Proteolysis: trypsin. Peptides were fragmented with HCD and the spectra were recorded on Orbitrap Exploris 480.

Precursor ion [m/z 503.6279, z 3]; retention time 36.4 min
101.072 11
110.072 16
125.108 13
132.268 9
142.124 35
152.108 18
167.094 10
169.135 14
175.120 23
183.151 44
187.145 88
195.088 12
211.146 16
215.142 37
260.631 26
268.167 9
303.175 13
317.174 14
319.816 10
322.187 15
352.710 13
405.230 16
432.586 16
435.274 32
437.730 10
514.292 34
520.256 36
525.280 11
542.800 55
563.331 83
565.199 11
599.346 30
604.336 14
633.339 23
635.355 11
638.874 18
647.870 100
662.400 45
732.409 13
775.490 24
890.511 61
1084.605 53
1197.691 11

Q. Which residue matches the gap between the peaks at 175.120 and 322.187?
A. Here the gap is 147.067, a match for phenylalanine (F) with its residue mass of 147.068.

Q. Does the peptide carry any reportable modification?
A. No reportable modification.

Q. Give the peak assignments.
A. 175.120 (y1), 322.187 (y2), 435.274 (y3), 563.331 (y4), 662.400 (y5), 775.490 (y6), 890.511 (y7), 514.292 (y8++), 1084.605 (y9), 542.800 (y9++), 1197.691 (y10), 599.346 (y10++), 647.870 (y11++), 215.142 (b2), 638.874 (y11-H2O++), 187.145 (a2), 167.094 (int(GH-CO)), 183.151 (int(PL-CO)), 195.088 (int(GH)), 211.146 (int(PL)), 268.167 (int(PLG)), 405.230 (int(PLGH)), 520.256 (int(PLGHD)), 633.339 (int(PLGHDL)), 101.072 (imm Q), 110.072 (imm H)

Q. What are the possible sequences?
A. LTPLGHDLVQLFR
ID confidence: very high, 99%

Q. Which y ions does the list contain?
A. y1, y2, y3, y4, y5, y6, y7, y8, y9, y10 and y11.

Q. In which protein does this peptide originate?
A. ModE family transcriptional regulator (C3Y92_01160, A0A4P6HJE9, Solidesulfovibrio carbinolicus), residues 80 to 92.

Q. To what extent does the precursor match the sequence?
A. Referenced to the computed m/z of 503.6243, the error is +7.1 ppm.

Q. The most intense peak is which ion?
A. You are looking at y11++ at m/z 647.870, which corresponds to the last 11 residues (PLGHDLVQLFR), charge 2+.